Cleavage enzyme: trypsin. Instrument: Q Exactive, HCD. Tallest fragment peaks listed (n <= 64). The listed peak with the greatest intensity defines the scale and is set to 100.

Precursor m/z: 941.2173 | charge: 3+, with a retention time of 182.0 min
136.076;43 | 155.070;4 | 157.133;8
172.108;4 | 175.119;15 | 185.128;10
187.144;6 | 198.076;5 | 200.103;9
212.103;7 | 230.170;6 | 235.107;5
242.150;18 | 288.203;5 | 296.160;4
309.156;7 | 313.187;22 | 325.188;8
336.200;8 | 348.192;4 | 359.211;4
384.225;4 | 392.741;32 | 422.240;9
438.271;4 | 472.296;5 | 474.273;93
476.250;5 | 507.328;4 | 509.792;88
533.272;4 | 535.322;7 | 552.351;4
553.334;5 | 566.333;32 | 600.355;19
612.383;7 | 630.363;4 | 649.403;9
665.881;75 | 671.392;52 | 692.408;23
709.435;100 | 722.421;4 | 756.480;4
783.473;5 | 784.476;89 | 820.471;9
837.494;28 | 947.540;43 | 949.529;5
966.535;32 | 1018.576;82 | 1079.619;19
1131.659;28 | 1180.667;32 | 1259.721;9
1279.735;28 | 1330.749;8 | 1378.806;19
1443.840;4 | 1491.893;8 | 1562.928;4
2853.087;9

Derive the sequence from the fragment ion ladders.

The precursor appears at m/z 941.2173 with charge 3+; its neutral mass is 2820.630 Da.

y ladder, starting at 19.018 for water plus a proton, read from the C-terminus:
y1 175.119: +156.101 = R
y2 288.203: +113.084 = L/I
y ion 612.383: +324.180 = an unread stretch
y ion 709.435: +97.052 = P
y ion 837.494: +128.059 = Q
y ion 966.535: +129.041 = E
y ion 1079.619: +113.084 = L/I
y ion 1180.667: +101.048 = T
y ion 1279.735: +99.068 = V
y ion 1378.806: +99.071 = V
y ion 1491.893: +113.087 = L/I
y ion 1562.928: +71.035 = A
From the last y ion to the whole peptide (MH+): 1258.71 = an unread stretch

b series, N-terminal end first, starting from the mass of a proton (1.007):
b1 359.211: +358.204 = E with the terminal +229.16
b2 472.296: +113.085 = L/I
b3 600.355: +128.059 = Q
b4 671.392: +71.037 = A
b5 784.476: +113.084 = L/I
b6 947.540: +163.064 = Y
b7 1018.576: +71.036 = A
b8 1131.659: +113.083 = L/I
b9 1259.721: +128.062 = Q
b10 1330.749: +71.028 = A
b11 1443.840: +113.091 = L/I

Result: [TMT6plex]-ELQALYALQALVVTLEQP<gap 324.180>LR, incomplete where a mass is shown. L = Leu or Ile.

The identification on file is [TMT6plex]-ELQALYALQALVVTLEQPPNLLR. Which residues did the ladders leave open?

PNL accounts for the 324.180 gap (calc. 324.180).
Calculated mass 2820.632 Da; observed 2820.630 Da.

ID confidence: high, 99%
Annotated peaks: 175.119 y1 | 288.203 y2 | 612.383 y5 | 709.435 y6 | 837.494 y7 | 966.535 y8 | 1079.619 y9 | 1180.667 y10 | 1279.735 y11 | 1378.806 y12 | 1491.893 y13 | 1562.928 y14 | 359.211 b1 | 472.296 b2 | 600.355 b3 | 671.392 b4 | 784.476 b5 | 947.540 b6 | 1018.576 b7 | 1131.659 b8 | 1259.721 b9 | 1330.749 b10 | 1443.840 b11 | 692.408 y6-NH3 | 820.471 y7-NH3 | 756.480 a5 | 157.133 int(AL-CO) | 172.108 int(QA-CO) | 185.128 int(AL) | 200.103 int(QA) | 212.103 int(PN) | 235.107 int(YA) | 242.150 int(LQ) | 309.156 int(PPN) | 313.187 int(LQA) | 325.188 int(PNL) | 348.192 int(ALY) | 384.225 int(ALQA) | 422.240 int(PPNL) | 438.271 int(PNLL) | 476.250 int(QALY) | 535.322 int(PPNLL) | 136.076 imm Y | 230.170 intact tag